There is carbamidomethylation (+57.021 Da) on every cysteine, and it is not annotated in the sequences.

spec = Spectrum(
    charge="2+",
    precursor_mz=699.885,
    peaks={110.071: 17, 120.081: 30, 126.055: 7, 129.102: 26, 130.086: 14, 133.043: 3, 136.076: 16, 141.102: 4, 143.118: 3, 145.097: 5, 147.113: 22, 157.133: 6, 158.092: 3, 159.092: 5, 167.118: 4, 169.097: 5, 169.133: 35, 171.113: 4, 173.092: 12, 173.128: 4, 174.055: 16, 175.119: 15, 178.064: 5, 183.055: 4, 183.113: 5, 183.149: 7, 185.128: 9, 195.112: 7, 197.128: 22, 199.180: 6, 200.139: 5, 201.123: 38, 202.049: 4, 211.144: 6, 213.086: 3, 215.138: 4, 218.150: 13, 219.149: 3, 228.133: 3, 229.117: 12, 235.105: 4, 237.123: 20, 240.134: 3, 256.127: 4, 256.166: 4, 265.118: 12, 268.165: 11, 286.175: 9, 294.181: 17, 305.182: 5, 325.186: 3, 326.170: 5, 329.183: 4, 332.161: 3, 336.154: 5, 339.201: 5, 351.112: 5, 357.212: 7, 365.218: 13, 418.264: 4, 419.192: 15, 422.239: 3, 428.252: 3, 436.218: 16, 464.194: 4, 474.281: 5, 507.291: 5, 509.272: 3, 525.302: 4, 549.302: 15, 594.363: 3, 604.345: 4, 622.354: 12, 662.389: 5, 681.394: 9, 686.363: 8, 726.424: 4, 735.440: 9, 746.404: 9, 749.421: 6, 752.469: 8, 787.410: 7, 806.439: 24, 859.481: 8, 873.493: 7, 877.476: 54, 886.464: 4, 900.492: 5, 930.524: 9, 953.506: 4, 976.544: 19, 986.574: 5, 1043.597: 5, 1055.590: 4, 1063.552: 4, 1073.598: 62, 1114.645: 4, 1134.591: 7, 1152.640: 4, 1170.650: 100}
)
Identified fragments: 129.102 (y1-H2O) | 130.086 (y1-NH3) | 143.118 (VA-CO internal) | 147.113 (y1) | 159.092 (imm(W)) | 167.118 (PP-CO internal) | 169.133 (PV-CO internal) | 171.113 (VA internal) | 183.149 (LP-CO internal) | 195.112 (PP internal) | 197.128 (PV internal) | 200.139 (y2-H2O) | 201.123 (a2) | 211.144 (LP internal) | 218.150 (y2) | 228.133 (VAG internal) | 229.117 (b2) | 268.165 (PVA internal) | 294.181 (PPV internal) | 325.186 (PVAG internal) | 326.170 (b3) | 329.183 (AGSI internal) | 332.161 (IW[Dioxidation] internal) | 365.218 (PPVA internal) | 419.192 (y3-NH3) | 422.239 (PPVAG internal) | 436.218 (y3) | 509.272 (PPVAGS internal) | 525.302 (PVAGSI internal) | 549.302 (y4) | 662.389 (y5) | 749.421 (y6) | 806.439 (y7) | 877.476 (y8) | 976.544 (y9) | 1055.590 (y10-H2O) | 1073.598 (y10) | 1152.640 (y11-H2O) | 1170.650 (y11)
Candidate: DLPPVAGSIIW[Dioxidation]AK
ID confidence: high
Modified residues: dioxidation on W11
Calculated mass: 1397.7555 Da
Matched intensity: 59%
Residues whose order the peaks leave open: D1-L2

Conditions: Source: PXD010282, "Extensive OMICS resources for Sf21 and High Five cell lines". Organisms in this study: Spodoptera frugiperda and Trichoplusia ni. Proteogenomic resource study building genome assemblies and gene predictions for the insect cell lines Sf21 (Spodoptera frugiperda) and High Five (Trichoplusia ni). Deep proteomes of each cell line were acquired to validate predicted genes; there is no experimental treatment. Recorded for this sample: strain: Sf21; material: cells; extract: tryptic peptides, high pH reversed-phase prefractionated; method: MaxQuant Andromeda peak list, HCD FTMS. Digestion of the proteins employed trypsin. Peaks come from MaxQuant's processed lists, in which most multiply charged fragments are given as 1+.